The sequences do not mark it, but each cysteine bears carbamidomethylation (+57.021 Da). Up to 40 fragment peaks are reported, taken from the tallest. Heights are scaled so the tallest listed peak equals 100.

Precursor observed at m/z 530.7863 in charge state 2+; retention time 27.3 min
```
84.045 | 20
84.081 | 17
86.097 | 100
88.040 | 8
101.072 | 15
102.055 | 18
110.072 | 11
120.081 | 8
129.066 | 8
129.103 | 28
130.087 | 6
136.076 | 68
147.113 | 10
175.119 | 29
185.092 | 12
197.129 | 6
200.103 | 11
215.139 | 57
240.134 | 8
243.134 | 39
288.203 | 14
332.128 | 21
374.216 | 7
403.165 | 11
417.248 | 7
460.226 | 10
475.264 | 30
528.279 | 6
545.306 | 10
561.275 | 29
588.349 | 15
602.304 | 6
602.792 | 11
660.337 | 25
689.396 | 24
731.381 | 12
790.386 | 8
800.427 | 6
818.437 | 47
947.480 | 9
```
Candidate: LEETITQAR
Assignment confidence: 99%
Other candidates: none found
PTMs: none | Formula: C44H77N13O17 | Theoretical neutral mass: 1059.5560 Da | Cleavages seen: 7 of 8 | Observed mass: 1059.558 Da | Residues whose order the peaks leave open: Q7-A8
Peak identities:
m/z 84.05: immonium E-H2O
m/z 86.10: immonium L/I
m/z 101.07: immonium Q
m/z 102.06: immonium E
m/z 175.12: y(1)+
m/z 200.10: internal QA
m/z 215.14: a(2)+
m/z 243.13: b(2)+
m/z 374.22: y(3)+
m/z 475.26: y(4)+
m/z 588.35: y(5)+
m/z 689.40: y(6)+
m/z 800.43: y(7)-H2O+
m/z 818.44: y(7)+
m/z 947.48: y(8)+

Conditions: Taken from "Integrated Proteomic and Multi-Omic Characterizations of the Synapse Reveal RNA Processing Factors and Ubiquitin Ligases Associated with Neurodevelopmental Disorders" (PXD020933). Species listed for the study: Homo sapiens and Mus musculus. Proteolysis was carried out with trypsin. The mass spectrometer used was Q Exactive, with HCD as the fragmentation method.